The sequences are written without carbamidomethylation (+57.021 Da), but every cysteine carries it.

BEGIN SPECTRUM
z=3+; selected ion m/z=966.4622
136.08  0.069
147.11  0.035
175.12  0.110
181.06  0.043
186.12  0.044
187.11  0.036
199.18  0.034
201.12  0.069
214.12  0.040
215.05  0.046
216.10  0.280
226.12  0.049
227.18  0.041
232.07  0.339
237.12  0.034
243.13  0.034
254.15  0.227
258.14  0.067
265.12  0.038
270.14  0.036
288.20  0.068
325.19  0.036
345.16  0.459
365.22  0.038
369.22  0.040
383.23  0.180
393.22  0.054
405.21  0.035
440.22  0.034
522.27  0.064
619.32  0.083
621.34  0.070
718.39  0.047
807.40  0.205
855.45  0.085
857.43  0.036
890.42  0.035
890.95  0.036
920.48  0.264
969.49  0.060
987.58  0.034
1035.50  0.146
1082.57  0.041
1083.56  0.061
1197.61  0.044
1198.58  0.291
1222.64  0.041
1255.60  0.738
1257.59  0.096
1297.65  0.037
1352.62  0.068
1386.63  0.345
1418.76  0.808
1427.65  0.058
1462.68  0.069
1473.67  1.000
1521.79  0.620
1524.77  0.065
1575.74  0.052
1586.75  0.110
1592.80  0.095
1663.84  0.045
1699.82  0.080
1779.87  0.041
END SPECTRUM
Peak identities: y1 +R at 175.12, y2 +I at 288.20, y5 +MAE at 619.32, y6 +V at 718.39, y7 +H at 855.45, y8 +N at 969.49, y9 +L at 1082.57, y10 +D at 1197.61, y13 +PQV at 1521.79, y14 +A at 1592.80, y15 +A at 1663.84, b2 +SQ at 216.10, b15 at 1473.67, int(PQV) at 325.19, int(PQVD) at 440.22
Peptide call: SQMSGSVN(deam)VEVDAAPQVDLNHVMAEIR
Est. probability: 45%
Not ruled out: SQMSGSVNVEVDAAPQVDLNHVMAEIR selected as M+1 - 15%
Deamidation and a 13C precursor both add about 1 Da.
Neutral mass: 2896.365 Da

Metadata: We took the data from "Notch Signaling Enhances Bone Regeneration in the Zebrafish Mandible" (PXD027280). In terms of species, the sample is from Danio rerio. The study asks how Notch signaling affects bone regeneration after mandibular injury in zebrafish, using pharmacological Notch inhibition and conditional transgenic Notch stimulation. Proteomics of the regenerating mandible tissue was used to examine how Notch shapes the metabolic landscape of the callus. The digestion used trypsin. Instrument: Q Exactive HF. Fragments with a clear isotope pattern were recalculated as singly charged ions.